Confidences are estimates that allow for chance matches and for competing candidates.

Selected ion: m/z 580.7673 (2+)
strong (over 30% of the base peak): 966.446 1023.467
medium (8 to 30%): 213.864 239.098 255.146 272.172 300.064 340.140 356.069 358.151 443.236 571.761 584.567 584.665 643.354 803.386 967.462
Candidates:
- HGYC(cam)K(lac)GNPR - highly likely
Modifications: carbamidomethylation on C4 and lactylation on K5
Elemental formula: C48H73N17O15S
Theoretical neutral mass: 1159.5193 Da
Mass error: +0.7 ppm
Explained intensity: 78%
Cleavages seen: 6 of 8
Neutral mass: 1159.520 Da
What each peak is: 272.172 y2; 443.236 y4; 643.354 y5; 803.386 y6; 966.446 y7; 1023.467 y8; 358.151 b3; 255.146 y2-NH3; 340.140 b3-H2O; 571.761 prec-H2O²⁺

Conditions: Species sampled: Homo sapiens. HepG2 cell lysates were digested in solution with trypsin. Peptides were enriched with pan anti-Kla or pan anti-Kac antibody beads in NETN buffer, eluted with 0.1% TFA, and analysed label-free on a Q Exactive HF. The sample: strain: HepG2; material: cells; health: hepatoblastoma; genotype: SIRT1 knockout; extract: lysine lactylation peptide enrichment (pan anti-Kla). The digestion used trypsin. How were the spectra acquired? On Q Exactive HF, using HCD.